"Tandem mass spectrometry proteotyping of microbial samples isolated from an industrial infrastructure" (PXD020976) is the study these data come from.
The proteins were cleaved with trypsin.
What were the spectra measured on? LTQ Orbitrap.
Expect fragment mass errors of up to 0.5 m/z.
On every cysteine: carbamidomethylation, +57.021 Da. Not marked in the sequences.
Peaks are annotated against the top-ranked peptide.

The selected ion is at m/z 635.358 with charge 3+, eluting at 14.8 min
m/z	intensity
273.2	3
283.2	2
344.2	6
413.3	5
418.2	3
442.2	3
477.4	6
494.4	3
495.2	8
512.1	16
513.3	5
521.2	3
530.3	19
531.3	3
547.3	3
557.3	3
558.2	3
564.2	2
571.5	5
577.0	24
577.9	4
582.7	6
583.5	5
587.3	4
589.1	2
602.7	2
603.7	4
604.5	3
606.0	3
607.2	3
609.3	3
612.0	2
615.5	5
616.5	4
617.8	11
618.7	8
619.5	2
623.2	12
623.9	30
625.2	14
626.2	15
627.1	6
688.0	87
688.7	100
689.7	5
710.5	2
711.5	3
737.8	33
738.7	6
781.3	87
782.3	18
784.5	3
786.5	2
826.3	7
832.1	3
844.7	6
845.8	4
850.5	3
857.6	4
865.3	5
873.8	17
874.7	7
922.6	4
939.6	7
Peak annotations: 857.6 y8, 688.0 y13++, 737.8 y14++ +V, 781.3 y15++ +S, 873.8 y17++ +GQ, 530.3 b6, 512.1 b6-H2O, 531.3 b6 M+1
Leading candidate: ASGQSVPLGIHPSNVVITK (confidence 99%)
Mods: none | Elemental formula: C84H142N24O26 | Calculated monoisotopic mass: 1903.0527 Da | Bonds covered: 5 of 18 | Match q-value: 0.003 | Protein match: 60S ribosomal protein L26 (LEL_08357, A0A168F7I5) | Residues: 90-108